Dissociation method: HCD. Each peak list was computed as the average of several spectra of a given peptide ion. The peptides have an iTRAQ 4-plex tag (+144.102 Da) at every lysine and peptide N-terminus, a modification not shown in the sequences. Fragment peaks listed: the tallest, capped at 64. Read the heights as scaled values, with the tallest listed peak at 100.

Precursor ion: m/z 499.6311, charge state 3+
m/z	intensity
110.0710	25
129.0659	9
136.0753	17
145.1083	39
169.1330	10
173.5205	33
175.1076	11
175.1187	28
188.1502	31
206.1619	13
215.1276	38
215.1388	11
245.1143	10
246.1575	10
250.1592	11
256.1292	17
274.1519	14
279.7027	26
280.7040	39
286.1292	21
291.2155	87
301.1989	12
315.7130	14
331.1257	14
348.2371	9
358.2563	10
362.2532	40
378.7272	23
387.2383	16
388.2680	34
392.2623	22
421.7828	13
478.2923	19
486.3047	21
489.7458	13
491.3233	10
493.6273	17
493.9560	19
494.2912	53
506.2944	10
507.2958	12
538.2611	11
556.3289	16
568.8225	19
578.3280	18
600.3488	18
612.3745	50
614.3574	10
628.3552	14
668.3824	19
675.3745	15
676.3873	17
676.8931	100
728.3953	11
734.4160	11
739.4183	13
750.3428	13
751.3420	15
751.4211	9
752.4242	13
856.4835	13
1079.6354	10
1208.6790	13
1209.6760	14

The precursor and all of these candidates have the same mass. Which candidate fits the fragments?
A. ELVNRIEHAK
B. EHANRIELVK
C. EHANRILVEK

Best fit: A
b and y ions with a match: 11 for A, 3 for B and 3 for C.

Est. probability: 0.99
Identified fragments:
y1 291.2155
y2 362.2532
y3²⁺ 250.1592
y4 628.3552
y7²⁺ 506.2944
y9²⁺ 612.3745
b1 274.1519
b2 387.2383
b3 486.3047
b4 600.3488
b5²⁺ 378.7272
b5-NH3 739.4183
a1 246.1575
precursor-H2O³⁺ 493.6273
precursor-NH3³⁺ 493.9560
imm. H 110.0710
intact tag 145.1083